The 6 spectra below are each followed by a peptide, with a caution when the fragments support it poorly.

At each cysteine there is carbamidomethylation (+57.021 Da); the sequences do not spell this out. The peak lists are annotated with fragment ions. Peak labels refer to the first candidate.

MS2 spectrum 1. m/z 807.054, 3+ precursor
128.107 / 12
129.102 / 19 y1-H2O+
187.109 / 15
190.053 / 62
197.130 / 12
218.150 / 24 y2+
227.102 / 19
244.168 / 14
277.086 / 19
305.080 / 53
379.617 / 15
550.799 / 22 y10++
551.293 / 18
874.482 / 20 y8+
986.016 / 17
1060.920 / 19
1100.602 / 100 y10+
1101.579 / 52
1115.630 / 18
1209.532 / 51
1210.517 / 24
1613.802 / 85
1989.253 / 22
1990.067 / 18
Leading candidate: QLAEETEM[Oxidation]EIEPETIEVVDAK
Reliability: low, 60%
Not ruled out: another sequence or form (low, 40%)

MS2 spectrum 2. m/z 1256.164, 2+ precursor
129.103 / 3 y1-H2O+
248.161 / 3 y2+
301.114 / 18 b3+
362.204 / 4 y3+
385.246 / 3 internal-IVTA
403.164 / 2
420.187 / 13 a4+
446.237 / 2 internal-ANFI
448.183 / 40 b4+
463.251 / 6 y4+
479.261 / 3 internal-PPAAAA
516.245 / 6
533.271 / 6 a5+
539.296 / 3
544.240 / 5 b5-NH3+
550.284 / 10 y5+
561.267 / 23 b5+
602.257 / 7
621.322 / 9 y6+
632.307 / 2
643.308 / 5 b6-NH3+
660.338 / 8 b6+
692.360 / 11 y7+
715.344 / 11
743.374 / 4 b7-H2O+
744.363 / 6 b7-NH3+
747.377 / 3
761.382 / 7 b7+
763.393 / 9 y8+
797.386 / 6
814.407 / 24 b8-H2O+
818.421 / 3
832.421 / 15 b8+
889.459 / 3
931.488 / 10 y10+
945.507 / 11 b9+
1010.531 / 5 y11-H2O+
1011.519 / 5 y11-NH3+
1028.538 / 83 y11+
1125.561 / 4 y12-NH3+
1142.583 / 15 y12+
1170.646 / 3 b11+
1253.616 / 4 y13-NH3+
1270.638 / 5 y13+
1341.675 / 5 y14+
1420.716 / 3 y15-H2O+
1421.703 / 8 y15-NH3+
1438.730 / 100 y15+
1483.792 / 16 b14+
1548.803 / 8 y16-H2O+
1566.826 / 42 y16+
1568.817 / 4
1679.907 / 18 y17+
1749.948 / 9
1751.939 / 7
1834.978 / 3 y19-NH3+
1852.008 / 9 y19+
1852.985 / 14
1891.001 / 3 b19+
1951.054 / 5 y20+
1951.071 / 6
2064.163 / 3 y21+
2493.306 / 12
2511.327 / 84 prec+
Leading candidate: DANFIVTAIKPAQNPPAAAASTNTK
Reliability: very high, 99%
Chemical formula: C110H179N31O36 | Calculated mass: 2510.3129 Da | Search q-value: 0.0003 | From protein: Ice-structuring glycoprotein-like isoform X1 (LOC113507722, A0A7E5WZZ1) | Location: 101-125 | Stretches of unproven order: D1-N3, P16-A17, T24-K25

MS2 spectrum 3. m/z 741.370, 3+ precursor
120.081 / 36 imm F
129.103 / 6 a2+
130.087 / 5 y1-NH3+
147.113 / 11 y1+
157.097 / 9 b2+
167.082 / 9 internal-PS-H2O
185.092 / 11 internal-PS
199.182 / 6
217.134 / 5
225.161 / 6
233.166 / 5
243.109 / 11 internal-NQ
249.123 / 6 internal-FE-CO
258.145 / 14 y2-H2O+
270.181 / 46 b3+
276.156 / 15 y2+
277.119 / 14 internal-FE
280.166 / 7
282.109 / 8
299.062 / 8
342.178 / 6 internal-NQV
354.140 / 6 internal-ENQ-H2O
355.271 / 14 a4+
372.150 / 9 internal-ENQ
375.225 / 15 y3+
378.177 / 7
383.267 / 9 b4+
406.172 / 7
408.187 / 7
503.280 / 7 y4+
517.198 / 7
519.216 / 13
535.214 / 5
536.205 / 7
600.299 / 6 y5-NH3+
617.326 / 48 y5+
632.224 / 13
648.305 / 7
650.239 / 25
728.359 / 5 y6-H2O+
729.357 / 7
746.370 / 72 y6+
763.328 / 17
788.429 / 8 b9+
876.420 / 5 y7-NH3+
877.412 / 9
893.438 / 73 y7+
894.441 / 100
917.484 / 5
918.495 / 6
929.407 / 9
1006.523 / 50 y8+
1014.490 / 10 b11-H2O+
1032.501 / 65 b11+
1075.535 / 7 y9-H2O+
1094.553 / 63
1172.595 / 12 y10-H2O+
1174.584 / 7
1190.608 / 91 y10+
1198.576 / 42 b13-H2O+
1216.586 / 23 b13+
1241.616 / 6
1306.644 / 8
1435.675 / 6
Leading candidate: VGIIGGSGFEDPSLFENQVEK
Reliability: very high, 99%
Chemical formula: C99H152N24O34 | Calculated mass: 2221.0903 Da | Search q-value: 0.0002 | From protein: S-methyl-5'-thioadenosine phosphorylase (LOC113499273, A0A7E5W4R3) | Location: 9-29 | Stretches of unproven order: V1-G2, G5-F9, E10-D11, P12-S13

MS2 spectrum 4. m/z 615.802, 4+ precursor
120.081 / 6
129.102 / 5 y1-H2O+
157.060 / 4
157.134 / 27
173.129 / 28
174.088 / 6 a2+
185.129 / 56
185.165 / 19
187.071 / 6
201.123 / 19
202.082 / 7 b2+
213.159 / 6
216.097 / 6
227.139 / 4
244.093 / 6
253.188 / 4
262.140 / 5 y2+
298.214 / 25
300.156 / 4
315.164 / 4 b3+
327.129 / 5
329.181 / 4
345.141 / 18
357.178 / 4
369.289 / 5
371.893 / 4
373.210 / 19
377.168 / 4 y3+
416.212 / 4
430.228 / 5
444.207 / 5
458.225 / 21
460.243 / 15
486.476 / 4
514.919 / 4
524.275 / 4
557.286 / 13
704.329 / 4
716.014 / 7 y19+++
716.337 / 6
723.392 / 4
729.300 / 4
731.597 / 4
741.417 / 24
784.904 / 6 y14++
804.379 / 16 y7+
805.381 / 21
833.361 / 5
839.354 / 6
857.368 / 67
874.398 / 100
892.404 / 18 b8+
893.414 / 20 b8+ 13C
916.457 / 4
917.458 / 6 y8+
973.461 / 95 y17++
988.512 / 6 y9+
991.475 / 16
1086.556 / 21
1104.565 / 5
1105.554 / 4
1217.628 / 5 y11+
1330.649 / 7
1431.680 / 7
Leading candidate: NSLSLDMMTHLTQAINANKDDK
Reliability: high, 90%
Chemical formula: C101H170N30O37S2 | Calculated mass: 2459.1785 Da | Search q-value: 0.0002 | From protein: Enoyl-CoA hydratase domain-containing protein 3, mitochondrial (LOC113493079, A0A7E5VEH5) | Location: 45-66 | Stretches of unproven order: N1-S2, S4-L5, D6-M8, T9-L11, T12-Q13, N16-K19, D21-K22

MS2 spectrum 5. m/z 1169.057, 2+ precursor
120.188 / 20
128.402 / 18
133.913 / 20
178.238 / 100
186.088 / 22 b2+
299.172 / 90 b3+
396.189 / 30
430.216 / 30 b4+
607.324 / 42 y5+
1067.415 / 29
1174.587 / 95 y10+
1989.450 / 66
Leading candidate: NALMVLNEM[Oxidation]MPNEQVANQFK
Reliability: low, 45%
Not ruled out: NALMVLNEMM[Oxidation]PNEQVANQFK (low, 45%)
Same sequence; the site is what is uncertain.
From protein: Double-stranded RNA-specific editase 1-like isoform X1 (LOC113501977, A0A7E5WEI7) | Location: 133-152

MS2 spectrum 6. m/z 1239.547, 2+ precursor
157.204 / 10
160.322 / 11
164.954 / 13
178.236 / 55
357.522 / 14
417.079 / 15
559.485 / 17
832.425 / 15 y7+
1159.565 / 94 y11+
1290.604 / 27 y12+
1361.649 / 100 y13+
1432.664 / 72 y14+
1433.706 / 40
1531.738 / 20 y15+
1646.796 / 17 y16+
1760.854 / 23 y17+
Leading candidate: MAGDDDINDVAAMGGVNLAEESQR
Reliability: high, 90%
Chemical formula: C98H160N30O41S2 | Calculated mass: 2477.0799 Da | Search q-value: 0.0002 | Stretches of unproven order: M1-I7, G14-N17, L18-R24

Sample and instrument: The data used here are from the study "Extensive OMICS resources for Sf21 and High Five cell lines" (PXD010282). The study's record names Spodoptera frugiperda and Trichoplusia ni. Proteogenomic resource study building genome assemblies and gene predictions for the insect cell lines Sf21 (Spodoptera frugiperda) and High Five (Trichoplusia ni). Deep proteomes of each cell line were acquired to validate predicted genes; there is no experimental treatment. The protease used was trypsin. The peak lists were processed by MaxQuant, which moves fragments of known charge to their 1+ m/z.